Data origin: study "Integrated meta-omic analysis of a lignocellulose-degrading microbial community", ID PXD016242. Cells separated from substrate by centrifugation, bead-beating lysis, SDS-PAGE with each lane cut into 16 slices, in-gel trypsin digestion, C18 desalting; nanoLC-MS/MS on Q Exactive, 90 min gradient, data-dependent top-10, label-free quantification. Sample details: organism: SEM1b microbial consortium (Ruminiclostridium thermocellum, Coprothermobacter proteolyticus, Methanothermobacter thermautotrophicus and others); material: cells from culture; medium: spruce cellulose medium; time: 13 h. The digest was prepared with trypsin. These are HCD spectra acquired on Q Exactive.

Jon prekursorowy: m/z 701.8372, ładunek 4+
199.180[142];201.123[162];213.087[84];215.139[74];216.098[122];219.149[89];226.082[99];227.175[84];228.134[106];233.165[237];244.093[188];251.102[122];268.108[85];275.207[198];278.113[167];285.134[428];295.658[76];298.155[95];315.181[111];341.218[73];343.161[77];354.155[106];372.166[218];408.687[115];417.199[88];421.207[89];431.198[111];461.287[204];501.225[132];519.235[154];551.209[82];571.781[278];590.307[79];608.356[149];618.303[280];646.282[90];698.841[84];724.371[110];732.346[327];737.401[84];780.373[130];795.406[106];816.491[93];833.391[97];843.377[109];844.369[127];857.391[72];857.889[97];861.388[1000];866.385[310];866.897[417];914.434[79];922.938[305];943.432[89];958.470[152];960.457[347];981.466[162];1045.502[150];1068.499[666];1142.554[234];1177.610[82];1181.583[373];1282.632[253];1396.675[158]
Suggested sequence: FHSFVNEVIGDYNTLSDEEFWKK
ID confidence: 99%
Other candidates: none found
Modifications: none
Chemical formula: C130H182N30O40
Error: +2.4 ppm
Explained intensity: 68%
Bond coverage: 17 of 22
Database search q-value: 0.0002
From protein: DUF1911 domain-containing protein (Cthe_1196, A3DEP9)
Residues: 288-310
Neutral mass: 2803.320 Da
Residues whose order the peaks leave open: F1-H2, I9-D11, D17-E18
Peak identities:
m/z 861.388: b7
m/z 1068.499: y8
m/z 285.134: b2
m/z 1181.583: y9
m/z 960.457: b8
m/z 732.346: b6
m/z 922.938: y15(2+)
m/z 618.303: b5
m/z 1282.632: y10
m/z 372.166: b3
m/z 461.287: y3
m/z 275.207: y2
m/z 244.093: internal-NE
m/z 278.113: internal-YN
m/z 981.466: y7
m/z 201.123: internal-LS
m/z 1396.675: y11
m/z 519.235: b4
m/z 608.356: y4
m/z 501.225: b4-H2O
m/z 780.373: y12(2+)
m/z 844.369: b7-NH3
m/z 216.098: internal-NT
m/z 431.198: b7(2+)
m/z 315.181: internal-WK
m/z 843.377: b7-H2O
m/z 354.155: b3-H2O
m/z 226.082: internal-NE-H2O
m/z 857.889: y14-NH3(2+)
m/z 833.391: a7
m/z 943.432: b8-NH3
m/z 417.199: internal-TLSD
m/z 698.841: y11(2+)
m/z 737.401: y5
m/z 590.307: a5
m/z 343.161: internal-VNE
m/z 215.139: internal-TL
m/z 857.391: y14-H2O(2+)